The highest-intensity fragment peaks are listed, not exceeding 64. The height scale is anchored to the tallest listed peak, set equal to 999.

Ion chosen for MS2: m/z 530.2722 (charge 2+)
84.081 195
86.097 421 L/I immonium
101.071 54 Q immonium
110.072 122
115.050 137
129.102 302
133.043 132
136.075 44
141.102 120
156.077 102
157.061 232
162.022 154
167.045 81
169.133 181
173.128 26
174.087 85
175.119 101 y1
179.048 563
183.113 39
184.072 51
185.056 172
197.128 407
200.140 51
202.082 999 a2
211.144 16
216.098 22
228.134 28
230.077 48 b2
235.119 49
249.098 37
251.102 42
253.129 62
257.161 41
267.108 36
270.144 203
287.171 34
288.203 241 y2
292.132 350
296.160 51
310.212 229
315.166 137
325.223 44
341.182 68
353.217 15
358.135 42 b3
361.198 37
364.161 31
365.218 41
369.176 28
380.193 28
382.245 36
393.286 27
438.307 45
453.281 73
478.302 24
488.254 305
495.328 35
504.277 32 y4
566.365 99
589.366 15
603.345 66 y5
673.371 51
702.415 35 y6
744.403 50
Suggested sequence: NDQVVTDLR
Confidence in the match: 0.99
Modified residues: none
Calculated mass: 1058.5356 Da
Mass error: -5.5 ppm
Explained intensity: 27%
From protein: Argininosuccinate lyase (ARG4, P04076)
Location: 115-123
Species: Saccharomyces cerevisiae
Neutral mass: 1058.530 Da

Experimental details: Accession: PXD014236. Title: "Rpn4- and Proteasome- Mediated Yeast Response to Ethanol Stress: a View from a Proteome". In terms of species, the sample is from Saccharomyces cerevisiae. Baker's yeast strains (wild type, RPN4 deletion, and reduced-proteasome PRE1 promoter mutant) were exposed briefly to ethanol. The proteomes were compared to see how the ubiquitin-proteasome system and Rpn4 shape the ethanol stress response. The proteins underwent trypsin digestion. What were the spectra measured on? Q Exactive HF.